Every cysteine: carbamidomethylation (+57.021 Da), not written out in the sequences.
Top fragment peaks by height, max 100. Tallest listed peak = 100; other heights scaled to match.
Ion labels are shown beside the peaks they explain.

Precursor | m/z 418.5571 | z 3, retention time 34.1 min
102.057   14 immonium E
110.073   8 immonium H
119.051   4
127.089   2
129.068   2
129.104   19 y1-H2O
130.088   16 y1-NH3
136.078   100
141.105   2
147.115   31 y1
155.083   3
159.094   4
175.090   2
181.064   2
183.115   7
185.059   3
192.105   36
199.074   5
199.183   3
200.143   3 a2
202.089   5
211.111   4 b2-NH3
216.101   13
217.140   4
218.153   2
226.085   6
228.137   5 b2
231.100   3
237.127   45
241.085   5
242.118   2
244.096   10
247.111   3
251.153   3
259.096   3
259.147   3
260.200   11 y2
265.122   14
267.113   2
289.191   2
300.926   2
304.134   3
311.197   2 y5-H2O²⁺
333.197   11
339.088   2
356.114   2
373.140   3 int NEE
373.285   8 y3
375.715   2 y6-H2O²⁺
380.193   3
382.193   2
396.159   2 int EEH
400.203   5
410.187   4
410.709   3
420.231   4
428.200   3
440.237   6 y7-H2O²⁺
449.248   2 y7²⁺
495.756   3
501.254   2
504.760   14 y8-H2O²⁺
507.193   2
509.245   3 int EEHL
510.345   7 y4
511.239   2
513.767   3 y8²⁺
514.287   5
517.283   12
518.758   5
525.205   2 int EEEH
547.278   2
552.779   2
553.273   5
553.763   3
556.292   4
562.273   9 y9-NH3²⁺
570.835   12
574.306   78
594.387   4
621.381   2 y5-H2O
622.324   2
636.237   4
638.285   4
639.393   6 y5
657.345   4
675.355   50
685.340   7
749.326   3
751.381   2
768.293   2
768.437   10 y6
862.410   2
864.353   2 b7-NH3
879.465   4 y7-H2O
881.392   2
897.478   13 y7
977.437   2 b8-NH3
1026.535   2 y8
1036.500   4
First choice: INEEEEHLLK (confidence 99%)
Chemical formula: C54H88N14O20
Monoisotopic mass: 1252.6299 Da
Explained intensity: 27%
Bond coverage: 8 of 9
Protein match: UDP-N-acetylglucosamine 1-carboxyvinyltransferase (murA, A0AAW8R974)
Precursor neutral mass: 1252.649 Da
Residues the ladder does not order: I1-N2

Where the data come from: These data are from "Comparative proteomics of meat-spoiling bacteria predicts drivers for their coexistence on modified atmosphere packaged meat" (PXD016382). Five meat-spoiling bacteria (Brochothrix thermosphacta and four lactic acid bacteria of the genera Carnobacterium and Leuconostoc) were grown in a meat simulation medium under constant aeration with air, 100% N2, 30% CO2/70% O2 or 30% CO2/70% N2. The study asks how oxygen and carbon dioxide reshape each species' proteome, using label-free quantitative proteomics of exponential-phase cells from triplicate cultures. enzyme=trypsin. Instrument: Q Exactive HF-X; fragmentation: HCD.